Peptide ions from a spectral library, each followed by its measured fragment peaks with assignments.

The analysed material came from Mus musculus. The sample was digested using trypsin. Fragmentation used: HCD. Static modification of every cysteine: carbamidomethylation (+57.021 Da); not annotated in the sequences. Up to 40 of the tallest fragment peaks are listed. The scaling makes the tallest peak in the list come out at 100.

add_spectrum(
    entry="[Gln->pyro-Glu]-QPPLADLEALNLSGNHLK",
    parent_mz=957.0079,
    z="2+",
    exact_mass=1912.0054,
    peaks=[(110.072, 17, "Imm-H"), (120.081, 19), (127.087, 90), (129.103, 22, "y1-H2O"), (136.076, 8), (154.123, 17), (155.082, 100), (171.149, 20), (183.149, 35), (209.092, 8, "b2"), (252.134, 20), (282.181, 14), (306.146, 27, "b3"), (341.244, 12), (391.234, 21, "a4"), (397.209, 28), (400.231, 51), (419.231, 31, "b4"), (490.267, 17, "b5"), (513.314, 19), (605.295, 21, "b6"), (625.368, 8), (871.460, 14), (879.966, 53), (882.482, 14, "y8"), (935.465, 23), (995.562, 14, "y9"), (1022.585, 8), (1048.546, 14), (1066.605, 13, "y10"), (1195.646, 8, "y11"), (1207.646, 8), (1208.653, 51), (1255.616, 12), (1323.678, 32), (1423.752, 13, "y13"), (1424.751, 15, "y13+i"), (1451.729, 19), (1661.876, 63), (1758.927, 57)]
)
Confidence: very high, 99%

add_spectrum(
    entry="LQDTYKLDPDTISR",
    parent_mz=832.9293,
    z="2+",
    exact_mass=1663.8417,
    peaks=[(129.102, 29), (136.076, 7, "Imm-Y"), (148.119, 7), (164.228, 7), (170.118, 12), (175.119, 11, "y1"), (201.124, 23, "int. IS"), (214.154, 8, "a2"), (225.124, 7, "b2-NH3"), (226.324, 13), (242.150, 30, "b2"), (305.680, 8), (358.161, 26), (476.283, 25, "y4"), (560.112, 8), (688.363, 100, "y6"), (803.391, 29, "y7"), (844.431, 10), (908.427, 9), (913.549, 52), (916.474, 27, "y8"), (977.497, 12, "b8"), (1044.564, 24, "y9"), (1121.547, 8), (1207.627, 12, "y10"), (1423.711, 13, "y12")]
)
Confidence: very high, 99%

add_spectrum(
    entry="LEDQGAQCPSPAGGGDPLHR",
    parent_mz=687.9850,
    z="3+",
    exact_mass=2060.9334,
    peaks=[(100.460, 4), (101.072, 6, "Imm-Q"), (133.043, 6, "Imm-C(cam)"), (141.102, 14, "int. PA-CO"), (148.126, 4), (157.098, 6, "int. PS-CO"), (169.098, 5, "int. PA"), (175.119, 13, "y1"), (185.093, 4, "int. PS"), (215.139, 26, "a2"), (243.134, 15, "b2"), (244.093, 6, "int. DQ"), (257.125, 6, "int. QGA"), (301.114, 3, "int. DQG"), (312.177, 3, "y2"), (345.123, 5, "int. CPS"), (358.162, 4, "b3"), (368.156, 5), (371.672, 3), (412.147, 4), (455.191, 6, "int. PAGGGD"), (488.750, 19, "y10^2"), (522.315, 100, "y4"), (568.285, 4), (614.279, 4, "b6"), (742.336, 4, "b7"), (751.385, 5, "y7"), (808.406, 40, "y8"), (879.445, 19, "y9"), (885.349, 4, "b8-NH3"), (902.377, 5, "b8"), (976.500, 60, "y10"), (1160.582, 28, "y12")]
)
Confidence: very high, 99%

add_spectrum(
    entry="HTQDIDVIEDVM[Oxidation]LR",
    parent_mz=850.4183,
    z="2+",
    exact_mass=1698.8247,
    peaks=[(100.459, 14), (110.072, 100, "Imm-H"), (114.128, 17), (129.102, 20), (136.076, 11), (175.119, 22, "y1"), (226.315, 21), (239.114, 88, "b2"), (305.136, 14), (470.309, 17, "y4-CH4SO"), (482.200, 16, "b4"), (534.305, 13, "y4"), (809.414, 51), (818.423, 14, "precursor-CH4SO^2"), (841.416, 15, "precursor-H2O^2"), (926.530, 12, "y8-CH4SO"), (990.526, 12, "y8"), (1041.561, 47, "y9-CH4SO"), (1105.558, 18, "y9"), (1218.626, 14, "y10"), (1282.254, 13), (1333.663, 15, "y11"), (1397.733, 36), (1461.720, 16, "y12"), (1498.772, 22, "y13-CH4SO")]
)
Confidence: very high, 99%